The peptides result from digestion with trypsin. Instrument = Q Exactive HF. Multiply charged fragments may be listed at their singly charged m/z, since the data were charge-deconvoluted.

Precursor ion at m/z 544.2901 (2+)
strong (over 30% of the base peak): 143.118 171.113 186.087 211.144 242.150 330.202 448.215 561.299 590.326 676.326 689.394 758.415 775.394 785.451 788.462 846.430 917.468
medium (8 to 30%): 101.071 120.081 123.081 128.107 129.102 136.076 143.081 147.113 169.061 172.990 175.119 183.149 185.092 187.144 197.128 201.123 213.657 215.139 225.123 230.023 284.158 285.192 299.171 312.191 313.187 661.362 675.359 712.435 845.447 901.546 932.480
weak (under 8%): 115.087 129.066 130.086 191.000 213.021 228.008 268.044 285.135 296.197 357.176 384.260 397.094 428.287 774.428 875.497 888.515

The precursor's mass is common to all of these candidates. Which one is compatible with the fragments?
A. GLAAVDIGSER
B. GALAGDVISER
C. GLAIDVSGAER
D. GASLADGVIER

A - GLAAVDIGSER. Match counts for b and y ions: 10 for A, 6 for B, 5 for C and 2 for D.

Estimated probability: 0.99
Marked peaks: 115.087 int. AA-CO, 143.081 int. AA, 143.118 a2, 171.113 b2, 175.119 y1, 242.150 b3, 285.192 a4, 313.187 b4, 357.176 int. AAVD, 448.215 y4, 561.299 y5, 676.326 y6, 775.394 y7, 846.430 y8, 917.468 y9